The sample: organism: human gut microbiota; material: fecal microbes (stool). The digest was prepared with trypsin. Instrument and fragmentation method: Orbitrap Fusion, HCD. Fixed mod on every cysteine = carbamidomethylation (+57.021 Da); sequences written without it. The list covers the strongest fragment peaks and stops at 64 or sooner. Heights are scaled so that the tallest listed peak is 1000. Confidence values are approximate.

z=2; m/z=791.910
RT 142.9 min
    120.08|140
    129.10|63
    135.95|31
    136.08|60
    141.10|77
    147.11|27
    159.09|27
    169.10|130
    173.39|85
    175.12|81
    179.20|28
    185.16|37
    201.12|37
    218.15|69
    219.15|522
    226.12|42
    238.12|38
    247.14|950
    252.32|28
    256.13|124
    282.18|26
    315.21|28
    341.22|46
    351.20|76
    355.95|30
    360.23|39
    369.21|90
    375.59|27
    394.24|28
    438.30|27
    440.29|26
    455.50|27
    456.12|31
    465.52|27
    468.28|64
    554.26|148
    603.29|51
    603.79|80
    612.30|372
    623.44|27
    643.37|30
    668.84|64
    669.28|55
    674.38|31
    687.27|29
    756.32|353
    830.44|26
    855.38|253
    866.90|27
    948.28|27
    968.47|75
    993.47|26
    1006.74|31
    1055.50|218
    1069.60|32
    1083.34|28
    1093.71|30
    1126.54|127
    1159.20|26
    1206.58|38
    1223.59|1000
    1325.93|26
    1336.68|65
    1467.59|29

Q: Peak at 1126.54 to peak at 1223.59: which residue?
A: Peak-to-peak difference 97.05; matches proline (P), residue mass 97.05.

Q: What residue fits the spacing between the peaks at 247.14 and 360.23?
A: Measured gap 113.09 versus residue mass 113.08: a match to leucine or isoleucine (L/I).

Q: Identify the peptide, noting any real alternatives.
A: VFIPASLVSDSYER
Certainty: 0.99

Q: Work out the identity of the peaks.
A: Imm-F (120.08); Imm-Y (136.08); PA-CO internal (141.10); PA internal (169.10); y1 (175.12); SL internal (201.12); a2 (219.15); PAS-H2O internal (238.12); b2 (247.14); PAS internal (256.13); IPA internal (282.18); b3 (360.23); IPAS internal (369.21); PASLV internal (468.28); y4 (554.26); y11-H2O++ (603.29); y11++ (612.30); y12++ (668.84); y5 (669.28); y6 (756.32); y7 (855.38); y8 (968.47); y9 (1055.50); y10 (1126.54); y11 (1223.59); y12 (1336.68)

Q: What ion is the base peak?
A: The peak at m/z 1223.59 is assigned to y11, which represents the last 11 residues (PASLVSDSYER), charge 1+.

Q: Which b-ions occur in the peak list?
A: b2 and b3.